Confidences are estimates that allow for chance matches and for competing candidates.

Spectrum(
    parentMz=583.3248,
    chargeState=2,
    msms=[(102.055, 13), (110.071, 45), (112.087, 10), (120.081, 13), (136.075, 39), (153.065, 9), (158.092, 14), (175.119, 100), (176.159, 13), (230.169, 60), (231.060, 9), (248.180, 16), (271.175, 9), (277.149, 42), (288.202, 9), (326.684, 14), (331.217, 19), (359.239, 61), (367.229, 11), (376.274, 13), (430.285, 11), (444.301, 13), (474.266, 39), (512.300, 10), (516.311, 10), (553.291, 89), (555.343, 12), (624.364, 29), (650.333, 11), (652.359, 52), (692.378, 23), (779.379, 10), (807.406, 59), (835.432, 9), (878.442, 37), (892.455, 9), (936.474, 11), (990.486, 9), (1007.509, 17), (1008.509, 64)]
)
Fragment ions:
ion	m/z
immonium R-NH3	112.087
immonium F	120.081
y1-NH3	158.092
y1	175.119
tag ion	230.169
y2-NH3	271.175
y2	288.202
b1	331.217
y3	359.239
b2	430.285
y4	474.266
b4	692.378
b5	807.406
y7	835.432
b6	878.442
Best candidate: [TMT6plex]-TVFDDAIR
Estimated confidence: 99%
Alternatives: -
Mass error: +0.7 ppm; Backbone bonds with an ion: 6 of 7; Protein match: Ras-related C3 botulinum toxin substrate 1 (NEMVEDRAFT_v1g172175, A7SMN7); Location: 167-174; Organism: Nematostella vectensis; Neutral mass: 1164.635 Da; Order taken from the database: F3-D4

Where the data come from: The biological material was derived from Nematostella vectensis. Digestion enzyme: trypsin. The peptides were measured on Q Exactive.